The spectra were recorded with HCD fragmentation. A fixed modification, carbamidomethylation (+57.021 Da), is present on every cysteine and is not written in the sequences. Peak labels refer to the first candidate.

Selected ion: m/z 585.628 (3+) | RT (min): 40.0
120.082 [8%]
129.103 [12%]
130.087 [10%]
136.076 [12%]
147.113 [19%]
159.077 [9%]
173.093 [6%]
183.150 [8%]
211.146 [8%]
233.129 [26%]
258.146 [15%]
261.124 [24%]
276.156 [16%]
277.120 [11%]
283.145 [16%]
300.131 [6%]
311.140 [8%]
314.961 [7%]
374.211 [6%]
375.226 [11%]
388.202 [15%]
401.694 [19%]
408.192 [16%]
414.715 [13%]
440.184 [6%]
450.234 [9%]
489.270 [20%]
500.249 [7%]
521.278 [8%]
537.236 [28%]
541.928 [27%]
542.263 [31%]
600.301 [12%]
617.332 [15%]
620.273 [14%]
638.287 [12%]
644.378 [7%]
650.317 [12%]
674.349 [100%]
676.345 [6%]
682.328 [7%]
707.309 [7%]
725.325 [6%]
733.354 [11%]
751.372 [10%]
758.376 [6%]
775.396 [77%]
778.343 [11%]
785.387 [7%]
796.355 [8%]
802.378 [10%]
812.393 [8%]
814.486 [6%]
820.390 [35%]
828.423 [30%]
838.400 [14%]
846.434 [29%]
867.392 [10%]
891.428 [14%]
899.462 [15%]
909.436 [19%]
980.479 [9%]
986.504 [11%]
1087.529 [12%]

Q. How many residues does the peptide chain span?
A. Length: 16 residues.

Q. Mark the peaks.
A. y(1) 147.113; y(2) 276.156; y(3) 375.226; y(4) 489.270; y(5) 617.332; y(6) 674.349; y(7) 775.396; y(7)++ 388.202; y(8) 846.434; b(2) 211.146; b(3) 374.211; b(4) 521.278; b(5) 650.317; b(6) 751.372; b(7) 838.400; b(8) 909.436; b(9) 980.479; y(1)-H2O 129.103; y(1)-NH3 130.087; y(2)-H2O 258.146; y(5)-NH3 600.301; y(7)-NH3 758.376; y(8)-H2O 828.423; y(8)-H2O++ 414.715; y(9)-H2O 899.462; y(9)-H2O++ 450.234; y(10)-H2O 986.504; y(11)-H2O 1087.529; y(13)-H2O++ 682.328; y(15)-H2O++ 812.393; b(6)-H2O 733.354; b(7)-H2O 820.390; b(8)-H2O 891.428; a(2) 183.150; int SA 159.077; int AT 173.093; int PY-CO 233.129; int PY 261.124; int FE 277.120; int YF-CO 283.145; int GQN 300.131; int YF 311.140; int PYF 408.192; int YFE 440.184; int PYFE 537.236; int PYFET 638.287; imm. F 120.082; imm. Y 136.076

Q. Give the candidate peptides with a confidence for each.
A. IPYFETSAATGQNVEK
Assignment confidence: 0.98
Not ruled out: none in contention

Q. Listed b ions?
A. b2, b3, b4, b5, b6, b7, b8 and b9.